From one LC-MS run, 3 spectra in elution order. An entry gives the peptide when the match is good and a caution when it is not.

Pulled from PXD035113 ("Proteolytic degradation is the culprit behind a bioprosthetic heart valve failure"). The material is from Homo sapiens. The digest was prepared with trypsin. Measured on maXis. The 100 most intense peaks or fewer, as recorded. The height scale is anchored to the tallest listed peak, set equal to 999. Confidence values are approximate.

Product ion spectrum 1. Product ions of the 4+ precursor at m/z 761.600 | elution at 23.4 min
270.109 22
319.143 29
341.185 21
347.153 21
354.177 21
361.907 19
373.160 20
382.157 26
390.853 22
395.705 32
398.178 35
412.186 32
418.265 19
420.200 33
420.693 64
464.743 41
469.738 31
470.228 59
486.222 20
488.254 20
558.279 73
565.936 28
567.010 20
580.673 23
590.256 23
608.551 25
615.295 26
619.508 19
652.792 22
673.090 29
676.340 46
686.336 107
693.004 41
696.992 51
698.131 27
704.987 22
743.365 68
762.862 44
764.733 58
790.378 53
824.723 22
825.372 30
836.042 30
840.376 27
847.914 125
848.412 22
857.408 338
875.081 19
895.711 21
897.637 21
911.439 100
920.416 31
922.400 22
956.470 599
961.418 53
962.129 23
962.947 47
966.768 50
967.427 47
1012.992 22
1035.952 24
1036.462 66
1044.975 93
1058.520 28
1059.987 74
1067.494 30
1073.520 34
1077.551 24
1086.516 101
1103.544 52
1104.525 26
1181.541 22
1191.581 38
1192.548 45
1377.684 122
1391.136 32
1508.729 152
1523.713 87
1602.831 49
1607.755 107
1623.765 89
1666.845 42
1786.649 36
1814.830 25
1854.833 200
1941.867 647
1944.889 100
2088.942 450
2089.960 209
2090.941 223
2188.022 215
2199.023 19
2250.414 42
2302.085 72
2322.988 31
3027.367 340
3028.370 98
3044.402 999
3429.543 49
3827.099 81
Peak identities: nothing assigned
Proposed sequence: no reliable match
Precursor neutral mass: 3042.371 Da

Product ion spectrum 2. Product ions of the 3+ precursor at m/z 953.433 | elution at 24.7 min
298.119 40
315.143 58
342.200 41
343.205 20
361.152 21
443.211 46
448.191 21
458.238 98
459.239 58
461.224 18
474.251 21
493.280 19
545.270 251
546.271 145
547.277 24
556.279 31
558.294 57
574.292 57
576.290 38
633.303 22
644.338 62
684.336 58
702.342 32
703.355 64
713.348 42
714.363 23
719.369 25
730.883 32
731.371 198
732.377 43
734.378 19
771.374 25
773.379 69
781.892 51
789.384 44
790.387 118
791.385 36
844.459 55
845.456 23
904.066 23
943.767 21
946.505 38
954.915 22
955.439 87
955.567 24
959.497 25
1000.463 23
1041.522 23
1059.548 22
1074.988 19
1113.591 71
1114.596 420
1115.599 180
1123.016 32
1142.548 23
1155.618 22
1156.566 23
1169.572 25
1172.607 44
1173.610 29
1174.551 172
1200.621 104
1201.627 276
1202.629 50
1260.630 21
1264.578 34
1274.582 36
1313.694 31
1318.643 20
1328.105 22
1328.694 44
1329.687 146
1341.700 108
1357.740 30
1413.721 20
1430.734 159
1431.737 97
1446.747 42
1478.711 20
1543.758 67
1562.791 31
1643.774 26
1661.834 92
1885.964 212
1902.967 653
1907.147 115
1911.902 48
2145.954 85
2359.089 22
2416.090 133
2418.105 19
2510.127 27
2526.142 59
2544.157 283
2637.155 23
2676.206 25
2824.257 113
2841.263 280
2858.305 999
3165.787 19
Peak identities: 790.387 = y6 | 2145.954 = y17 | 1123.016 = y18++ | 2359.089 = y19 | 2416.090 = y20 | 2544.157 = y21 | 315.143 = b2 | 443.211 = b3 | 713.348 = b6 | 576.290 = y9-NH3++ | 2526.142 = y21-H2O | 1328.105 = y22-NH3++ | 298.119 = b2-NH3 | 2858.305 = p | 791.385 = y6 13C
Proposed sequence: WQQGNVFSC(cam)SVMHEALH(cam)NHYTQK [20%]; alternatively WQQGNVFSC(cam)SVM(cam)HEALHNHYTQK [10%]; alternatively WQQGNVFSC(cam)SVMH(cam)EALHNHYTQK [5%]
Precursor neutral mass: 2857.277 Da

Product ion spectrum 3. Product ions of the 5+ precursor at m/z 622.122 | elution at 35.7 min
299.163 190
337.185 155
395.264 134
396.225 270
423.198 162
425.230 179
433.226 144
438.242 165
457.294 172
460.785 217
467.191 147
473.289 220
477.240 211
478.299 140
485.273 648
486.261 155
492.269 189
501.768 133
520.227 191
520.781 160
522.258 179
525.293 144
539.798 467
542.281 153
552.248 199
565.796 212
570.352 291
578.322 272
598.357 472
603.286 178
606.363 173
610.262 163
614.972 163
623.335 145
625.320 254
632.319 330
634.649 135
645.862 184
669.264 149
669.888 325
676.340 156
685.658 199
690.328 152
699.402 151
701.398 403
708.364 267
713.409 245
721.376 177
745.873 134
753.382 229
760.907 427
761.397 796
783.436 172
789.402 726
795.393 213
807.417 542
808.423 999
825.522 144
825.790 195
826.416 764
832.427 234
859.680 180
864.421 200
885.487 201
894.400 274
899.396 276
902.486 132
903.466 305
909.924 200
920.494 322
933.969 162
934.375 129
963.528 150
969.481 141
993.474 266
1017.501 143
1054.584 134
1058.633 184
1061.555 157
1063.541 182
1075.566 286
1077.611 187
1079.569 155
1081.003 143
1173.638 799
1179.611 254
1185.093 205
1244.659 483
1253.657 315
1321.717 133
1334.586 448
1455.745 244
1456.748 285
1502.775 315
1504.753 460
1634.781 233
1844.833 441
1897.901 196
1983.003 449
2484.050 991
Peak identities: nothing assigned
Proposed sequence: unassigned
Precursor neutral mass: 3105.574 Da